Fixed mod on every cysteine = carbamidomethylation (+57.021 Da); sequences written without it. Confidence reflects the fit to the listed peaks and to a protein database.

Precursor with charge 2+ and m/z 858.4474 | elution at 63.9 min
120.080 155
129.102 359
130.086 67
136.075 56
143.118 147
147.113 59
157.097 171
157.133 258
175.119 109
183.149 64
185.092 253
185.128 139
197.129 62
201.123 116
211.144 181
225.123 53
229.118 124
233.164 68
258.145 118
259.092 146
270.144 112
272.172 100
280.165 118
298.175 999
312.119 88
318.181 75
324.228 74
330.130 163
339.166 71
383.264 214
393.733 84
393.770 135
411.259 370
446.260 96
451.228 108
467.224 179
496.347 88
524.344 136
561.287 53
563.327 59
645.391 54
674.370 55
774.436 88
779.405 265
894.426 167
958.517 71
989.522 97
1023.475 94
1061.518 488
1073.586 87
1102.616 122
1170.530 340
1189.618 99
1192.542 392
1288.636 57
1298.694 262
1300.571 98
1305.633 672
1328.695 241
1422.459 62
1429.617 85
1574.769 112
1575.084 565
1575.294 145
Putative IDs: {"SPLIIMSDANLDEAVK": "99%"}
Precursor error: -0.5 ppm; Matched intensity: 43%; Backbone bonds with an ion: 9 of 15; Protein: Aldedh domain-containing protein (G4VAZ9); Position in protein: 276-291; Taxon: Schistosoma mansoni; Observed mass: 1714.880 Da; Stretches of unproven order: S1-P2, S7-N10, E13-V15
Fragment matches:
ion	m/z
y1-H2O	129.102
y1-NH3	130.086
y1	147.113
a2	157.097
b2	185.092
b3-H2O	280.165
b3	298.175
internal PLI	324.228
a4	383.264
b4	411.259
y4	446.260
a5	496.347
b5	524.344
y5	561.287
y6	674.370
y10	1061.518
y11	1192.542
y12	1305.633
Probably co-isolated: AIEEAISYLDGNPQAEVEELKQK [z=3] - b2 185.128, y5 645.391, y6 774.436, y9 1073.586, y11 1298.694

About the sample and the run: Sample organism: Schistosoma mansoni. Conditions of this sample: material: esophageal fragment of adult worm; time: adult, 45 days after mouse infection. enzyme=trypsin. Instrument of acquisition: Q Exactive HF.